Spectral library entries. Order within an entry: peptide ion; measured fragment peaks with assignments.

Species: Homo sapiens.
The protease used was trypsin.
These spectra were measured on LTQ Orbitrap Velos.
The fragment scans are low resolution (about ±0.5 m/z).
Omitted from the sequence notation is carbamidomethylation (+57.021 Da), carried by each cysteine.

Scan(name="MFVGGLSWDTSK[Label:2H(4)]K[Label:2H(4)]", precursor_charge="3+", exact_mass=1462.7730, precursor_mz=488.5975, mzs=np.array([206.06,228.10,229.09,251.09,252.09,279.09,280.10,341.23,345.89,358.01,375.24,378.20,386.85,430.89,459.96,470.27,471.26,472.58,476.56,479.61,480.28,543.90,544.89,586.32,593.43,594.27,603.27,618.11,618.90,636.30,666.94,667.83,675.53,691.29,715.42,749.43,750.44,772.41,773.40]), intensities=np.array([3.1,3.2,2.0,15.2,2.0,10.1,1.7,1.6,1.0,1.6,1.2,2.8,2.2,2.8,5.3,3.4,6.4,12.7,3.2,7.8,5.7,22.6,3.4,3.2,100.0,7.3,2.4,14.1,4.3,5.1,67.1,8.4,3.6,1.8,1.8,5.6,1.0,1.1,1.4]), annotation=["","","","a2+","","b2+","","","","","","b3+","y6++","","","","y4+","","","","","y10++","","y5+","y11++","","","","","","y12++","","","","","","","y6+",""])
Confidence: 99%